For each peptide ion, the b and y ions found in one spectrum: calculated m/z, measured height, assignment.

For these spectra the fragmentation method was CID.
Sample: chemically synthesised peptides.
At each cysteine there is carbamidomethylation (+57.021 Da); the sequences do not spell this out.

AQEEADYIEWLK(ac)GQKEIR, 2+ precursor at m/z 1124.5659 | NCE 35
[329.146, 10] = b(3)
[417.246, 140] = y(3)
[458.188, 80] = b(4)
[529.225, 20] = b(5)
[545.341, 180] = y(4)
[600.348, 50] = y(9)^2
[644.252, 80] = b(6)
[664.870, 100] = y(10)^2
[673.399, 60] = y(5)
[721.412, 80] = y(11)^2
[730.421, 1000] = y(6)
[759.859, 10] = b(12)^2
[788.370, 20] = b(13)^2
[807.316, 80] = b(7)
[852.399, 60] = b(14)^2
[860.457, 200] = y(13)^2
[900.526, 770] = y(7)
[916.447, 20] = b(15)^2
[920.400, 180] = b(8)
[960.497, 350] = y(15)^2
[1013.610, 570] = y(8)
[1025.018, 60] = y(16)^2
[1037.510, 20] = b(17)^2
[1049.442, 180] = b(9)
[1089.047, 130] = y(17)^2
[1199.690, 770] = y(9)
[1235.521, 140] = b(10)
[1328.732, 750] = y(10)
[1348.606, 80] = b(11)
[1441.816, 310] = y(11)
[1518.711, 60] = b(12)
[1575.733, 30] = b(13)
[1604.880, 190] = y(12)
[1703.791, 40] = b(14)
[1719.906, 80] = y(13)
[1790.944, 30] = y(14)
[1960.929, 20] = b(16)

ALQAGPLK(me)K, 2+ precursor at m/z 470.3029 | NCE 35
[147.113, 30] = y(1)
[185.128, 180] = b(2)
[278.694, 20] = y(5)^2
[289.223, 70] = y(2)
[313.187, 330] = b(3)
[314.213, 30] = y(6)^2
[378.242, 610] = y(7)^2
[384.224, 160] = b(4)
[397.250, 10] = b(8)^2
[402.307, 10] = y(3)
[434.784, 300] = y(8)^2
[441.246, 70] = b(5)
[499.360, 270] = y(4)
[538.298, 80] = b(6)
[556.382, 790] = y(5)
[627.419, 1000] = y(6)
[651.382, 50] = b(7)
[755.477, 370] = y(7)
[793.493, 50] = b(8)

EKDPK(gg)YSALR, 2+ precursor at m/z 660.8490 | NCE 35
[258.145, 50] = b(2)
[288.203, 20] = y(2)
[359.240, 40] = y(3)
[373.172, 260] = b(3)
[426.240, 30] = y(6)^2
[446.272, 210] = y(4)
[470.225, 20] = b(4)
[474.767, 900] = y(7)^2
[517.251, 50] = b(8)^2
[532.280, 160] = y(8)^2
[573.793, 20] = b(9)^2
[596.328, 240] = y(9)^2
[609.336, 210] = y(5)
[712.362, 30] = b(5)
[851.473, 40] = y(6)
[875.426, 20] = b(6)
[948.526, 1000] = y(7)
[962.458, 10] = b(7)
[1063.553, 350] = y(8)
[1146.579, 20] = b(9)

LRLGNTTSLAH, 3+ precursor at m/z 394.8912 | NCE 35
[156.077, 10] = y(1)
[227.114, 20] = y(2)
[264.642, 20] = y(5)^2
[270.192, 10] = b(2)
[277.674, 10] = b(5)^2
[315.166, 10] = y(6)^2
[328.198, 50] = b(6)^2
[340.198, 30] = y(3)
[378.722, 50] = b(7)^2
[383.277, 1000] = b(3)
[427.230, 230] = y(4)
[528.278, 50] = y(5)
[554.341, 30] = b(5)

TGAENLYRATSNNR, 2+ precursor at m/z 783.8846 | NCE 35
[289.162, 32] = y(2)
[359.156, 32] = b(4)
[403.205, 48] = y(3)
[409.715, 16] = y(7)^2
[473.199, 65] = b(5)
[490.237, 129] = y(4)
[491.247, 48] = y(8)^2
[539.270, 16] = b(10)^2
[547.789, 65] = y(9)^2
[582.786, 32] = b(11)^2
[586.283, 65] = b(6)
[591.284, 210] = y(5)
[604.810, 1000] = y(10)^2
[662.322, 484] = y(6)
[669.331, 48] = y(11)^2
[696.829, 32] = b(13)^2
[704.850, 65] = y(12)^2
[733.361, 81] = y(13)^2
[749.346, 48] = b(7)
[905.448, 194] = b(8)
[976.485, 81] = b(9)
[1077.532, 274] = b(10)
[1164.564, 48] = b(11)
[1278.607, 97] = b(12)
[1392.650, 194] = b(13)

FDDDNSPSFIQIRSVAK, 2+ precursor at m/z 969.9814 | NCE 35
[317.218, 10] = y(3)
[378.130, 20] = b(3)
[404.250, 20] = y(4)
[493.157, 40] = b(4)
[560.352, 160] = y(5)
[607.199, 20] = b(5)
[623.369, 140] = y(11)^2
[666.885, 80] = y(12)^2
[673.436, 170] = y(6)
[694.231, 70] = b(6)
[723.907, 630] = y(13)^2
[768.360, 20] = b(13)^2
[781.420, 470] = y(14)^2
[801.494, 370] = y(7)
[811.876, 10] = b(14)^2
[838.934, 1000] = y(15)^2
[861.410, 30] = b(15)^2
[878.316, 20] = b(8)
[896.447, 90] = y(16)^2
[914.578, 180] = y(8)
[1025.385, 20] = b(9)
[1061.647, 90] = y(9)
[1138.469, 50] = b(10)
[1148.679, 60] = y(10)
[1245.731, 630] = y(11)
[1266.527, 20] = b(11)
[1332.763, 100] = y(12)
[1379.611, 30] = b(12)
[1446.806, 30] = y(13)
[1535.713, 30] = b(13)
[1622.745, 20] = b(14)
[1721.813, 80] = b(15)
[1792.850, 40] = b(16)

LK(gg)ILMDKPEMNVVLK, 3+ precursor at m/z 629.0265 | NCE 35
[260.197, 30] = y(2)
[356.229, 120] = b(2)
[357.223, 30] = b(5)^2
[359.265, 10] = y(3)
[458.334, 10] = y(4)
[465.260, 250] = y(8)^2
[469.313, 120] = b(3)
[478.784, 20] = b(7)^2
[527.310, 20] = b(8)^2
[529.307, 120] = y(9)^2
[572.377, 50] = y(5)
[582.397, 50] = b(4)
[586.821, 70] = y(10)^2
[591.831, 210] = b(9)^2
[652.341, 100] = y(11)^2
[703.417, 50] = y(6)
[708.883, 340] = y(12)^2
[713.438, 60] = b(5)
[714.373, 50] = b(11)^2
[763.907, 60] = b(12)^2
[765.425, 1000] = y(13)^2
[813.441, 80] = b(13)^2
[828.465, 100] = b(6)
[832.460, 30] = y(7)
[869.983, 30] = b(14)^2
[886.494, 70] = y(14)^2
[929.512, 270] = y(8)
[956.560, 40] = b(7)
[1057.607, 10] = y(9)